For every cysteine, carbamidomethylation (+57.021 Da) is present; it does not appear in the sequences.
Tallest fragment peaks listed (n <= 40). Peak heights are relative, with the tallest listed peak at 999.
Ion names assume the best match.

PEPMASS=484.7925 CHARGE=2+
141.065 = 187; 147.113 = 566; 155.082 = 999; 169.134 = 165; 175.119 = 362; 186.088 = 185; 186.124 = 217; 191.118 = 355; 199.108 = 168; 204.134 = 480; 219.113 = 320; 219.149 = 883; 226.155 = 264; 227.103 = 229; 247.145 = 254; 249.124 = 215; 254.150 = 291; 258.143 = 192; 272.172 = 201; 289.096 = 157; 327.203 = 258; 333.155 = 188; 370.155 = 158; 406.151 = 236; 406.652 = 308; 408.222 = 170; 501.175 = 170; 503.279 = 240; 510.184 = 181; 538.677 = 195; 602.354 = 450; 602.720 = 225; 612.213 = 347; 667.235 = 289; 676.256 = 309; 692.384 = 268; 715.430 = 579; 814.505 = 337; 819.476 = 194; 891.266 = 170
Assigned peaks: b2 = 155.082 | y6 = 715.430 | y1 = 147.113 | y5 = 602.354 | y7 = 814.505 | b3 = 254.150 | a3 = 226.155 | LVN internal = 327.203 | y4 = 503.279 | y2-H2O = 258.143
Sequence: GPVLVNIEK
Confidence: 99%
PTMs: none
Precursor error: +0.2 ppm
Explained intensity: 35%
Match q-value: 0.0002
Neutral mass: 967.570 Da

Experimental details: Species of origin: Rattus norvegicus. The peptides result from digestion with trypsin. MS/MS on Q Exactive, fragmentation by HCD.